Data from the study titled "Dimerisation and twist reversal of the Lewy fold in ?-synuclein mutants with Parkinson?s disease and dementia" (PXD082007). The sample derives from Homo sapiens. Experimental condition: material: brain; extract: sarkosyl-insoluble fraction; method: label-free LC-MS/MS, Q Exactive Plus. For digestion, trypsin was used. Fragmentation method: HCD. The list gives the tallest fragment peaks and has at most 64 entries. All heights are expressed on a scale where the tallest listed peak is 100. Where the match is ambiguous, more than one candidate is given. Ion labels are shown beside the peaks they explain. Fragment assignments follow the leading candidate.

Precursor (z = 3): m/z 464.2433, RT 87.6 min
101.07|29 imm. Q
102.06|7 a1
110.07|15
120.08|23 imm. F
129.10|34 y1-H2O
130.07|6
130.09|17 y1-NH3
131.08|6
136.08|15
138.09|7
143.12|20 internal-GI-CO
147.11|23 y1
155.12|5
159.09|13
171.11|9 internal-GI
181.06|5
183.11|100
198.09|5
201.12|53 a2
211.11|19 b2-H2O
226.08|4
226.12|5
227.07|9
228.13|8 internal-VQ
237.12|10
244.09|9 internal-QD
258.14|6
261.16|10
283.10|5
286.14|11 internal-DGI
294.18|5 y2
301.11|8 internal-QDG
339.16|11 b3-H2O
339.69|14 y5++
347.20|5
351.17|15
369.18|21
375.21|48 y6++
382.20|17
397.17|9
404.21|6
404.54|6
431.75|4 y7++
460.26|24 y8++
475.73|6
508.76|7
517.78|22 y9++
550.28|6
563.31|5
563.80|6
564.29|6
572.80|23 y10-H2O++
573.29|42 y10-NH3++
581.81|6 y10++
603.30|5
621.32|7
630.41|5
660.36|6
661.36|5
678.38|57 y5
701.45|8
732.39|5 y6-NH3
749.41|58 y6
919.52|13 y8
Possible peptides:
1. EVQDGIAPRMFK | 99%
Elemental formula: C61H99N17O18S
Mass error: +0.4 ppm
Explained intensity: 62%
Cleavages seen: 8 of 11
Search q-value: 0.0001
Protein match: Ubiquitin carboxyl-terminal hydrolase 5 (USP5, P45974)
Position in protein: 407-418
Organism: Homo sapiens
Neutral mass: 1389.708 Da